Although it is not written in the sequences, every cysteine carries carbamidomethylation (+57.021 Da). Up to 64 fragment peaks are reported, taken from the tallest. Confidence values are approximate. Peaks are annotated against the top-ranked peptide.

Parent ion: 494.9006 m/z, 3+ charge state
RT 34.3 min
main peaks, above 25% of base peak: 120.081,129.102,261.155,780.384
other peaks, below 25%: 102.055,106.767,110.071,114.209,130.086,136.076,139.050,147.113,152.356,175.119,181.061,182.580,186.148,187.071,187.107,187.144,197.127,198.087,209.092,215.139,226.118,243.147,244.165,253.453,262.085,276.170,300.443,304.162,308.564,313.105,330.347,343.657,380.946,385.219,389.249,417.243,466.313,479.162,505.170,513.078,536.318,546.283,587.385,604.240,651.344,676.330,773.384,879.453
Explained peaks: 147.113 y1 | 261.155 y2 | 389.249 y3 | 536.318 y4 | 651.344 y5 | 780.384 y6 | 879.453 y7 | 262.085 b2 | 505.170 b4 | 604.240 b5 | 129.102 y1-H2O | 130.086 y1-NH3 | 198.087 b2-CH4SO | 102.055 imm E | 120.081 imm F
Sequences that fit:
1. NM[Oxidation]QDVVEDFKNK (prob. 99%)
Modified residues: oxidation on M2 | Molecular formula: C62H99N17O23S | Monoisotopic mass: 1481.6820 Da | Mass error: -1.4 ppm | Share of listed intensity explained: 44% | Bond coverage: 9 of 11 | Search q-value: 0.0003 | From protein: Keratin, type II cytoskeletal 7 (Krt7, Q9DCV7) | Protein positions: 162-173 | Species: Mus musculus | Observed mass: 1481.680 Da | Residues the ladder does not order: N1-M2, Q3-D4

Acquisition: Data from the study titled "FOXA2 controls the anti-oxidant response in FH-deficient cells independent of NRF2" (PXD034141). Sample origin: Mus musculus. Sample conditions: strain: Fh1-/- clone 1 cell line; material: cells; genotype: Fh1 knockout; time: 48 hours culture; extract: RIME immunoprecipitation, on-bead tryptic digest. Proteolysis: trypsin. Instrument = Q Exactive HF; fragmentation = HCD.